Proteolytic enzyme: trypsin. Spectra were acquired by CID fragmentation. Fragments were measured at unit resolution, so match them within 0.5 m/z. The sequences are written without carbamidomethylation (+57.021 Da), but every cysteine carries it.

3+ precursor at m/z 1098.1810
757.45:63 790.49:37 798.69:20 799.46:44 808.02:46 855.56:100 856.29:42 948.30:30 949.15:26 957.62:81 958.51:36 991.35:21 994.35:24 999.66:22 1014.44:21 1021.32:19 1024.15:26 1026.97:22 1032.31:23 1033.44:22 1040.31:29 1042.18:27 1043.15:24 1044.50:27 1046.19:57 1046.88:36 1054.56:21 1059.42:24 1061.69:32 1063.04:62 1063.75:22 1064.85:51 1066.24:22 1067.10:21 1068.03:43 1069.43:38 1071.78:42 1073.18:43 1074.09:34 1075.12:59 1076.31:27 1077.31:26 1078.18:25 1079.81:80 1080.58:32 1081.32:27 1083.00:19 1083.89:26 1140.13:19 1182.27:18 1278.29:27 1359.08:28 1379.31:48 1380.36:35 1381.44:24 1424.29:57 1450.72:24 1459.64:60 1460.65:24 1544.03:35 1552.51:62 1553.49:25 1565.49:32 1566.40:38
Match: DSTLIMQLLRDNLTLWTSDQQDEEAGEGN (confidence 90%)
Modifications: none
Formula: C137H218N38O54S
Calculated monoisotopic mass: 3291.5201 Da
Precursor mass error: +0.3 ppm
Matched intensity: 25%
Backbone bonds with an ion: 9 of 28
Identified fragments:
ion	m/z
y9	948.30
y12	1278.29
y13	1379.31
y14	1565.49
b13++	757.45
b14++	808.02
b16++	957.62
b23++	1359.08
b25++	1459.64
b27++	1552.51
y10-NH3	1059.42
y13 iso1	1380.36
y14 iso1	1566.40